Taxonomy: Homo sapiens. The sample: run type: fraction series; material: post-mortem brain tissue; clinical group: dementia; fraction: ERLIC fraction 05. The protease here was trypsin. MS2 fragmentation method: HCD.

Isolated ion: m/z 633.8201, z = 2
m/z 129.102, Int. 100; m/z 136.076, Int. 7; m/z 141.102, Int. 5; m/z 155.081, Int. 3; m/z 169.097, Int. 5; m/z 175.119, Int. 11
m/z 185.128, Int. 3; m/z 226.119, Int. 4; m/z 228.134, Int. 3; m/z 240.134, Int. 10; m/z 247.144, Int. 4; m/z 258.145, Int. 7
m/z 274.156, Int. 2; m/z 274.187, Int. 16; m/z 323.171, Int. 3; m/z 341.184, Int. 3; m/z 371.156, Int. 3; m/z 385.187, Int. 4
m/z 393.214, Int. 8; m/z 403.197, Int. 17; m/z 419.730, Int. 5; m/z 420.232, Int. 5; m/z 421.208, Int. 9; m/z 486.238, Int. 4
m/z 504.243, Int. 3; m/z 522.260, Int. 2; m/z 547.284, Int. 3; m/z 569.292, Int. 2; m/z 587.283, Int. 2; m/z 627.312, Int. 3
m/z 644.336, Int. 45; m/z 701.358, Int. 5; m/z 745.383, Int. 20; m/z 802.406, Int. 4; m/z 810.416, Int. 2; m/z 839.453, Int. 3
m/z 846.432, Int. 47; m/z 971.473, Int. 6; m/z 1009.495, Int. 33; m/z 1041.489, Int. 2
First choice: [Acetyl]-SKYTTPSGEVR
Probability: 99%
Alternatives: none
Modified residues: acetylation on the N-terminus; Formula: C54H87N15O20; Calculated mass: 1265.6252 Da; Precursor neutral mass: 1265.626 Da; Stretches of unproven order: S1-K2, S7-E9
Peaks accounted for: 136.076 = Imm-Y, 175.119 = y(1), 240.134 = b(2)-H2O, 258.145 = b(2), 274.187 = y(2), 371.156 = internal PSGE, 393.214 = a(3), 403.197 = b(3)-H2O, 421.208 = b(3), 504.243 = b(4)-H2O, 522.260 = b(4), 547.284 = y(5), 627.312 = y(6)-NH3, 644.336 = y(6), 745.383 = y(7), 846.432 = y(8), 1009.495 = y(9)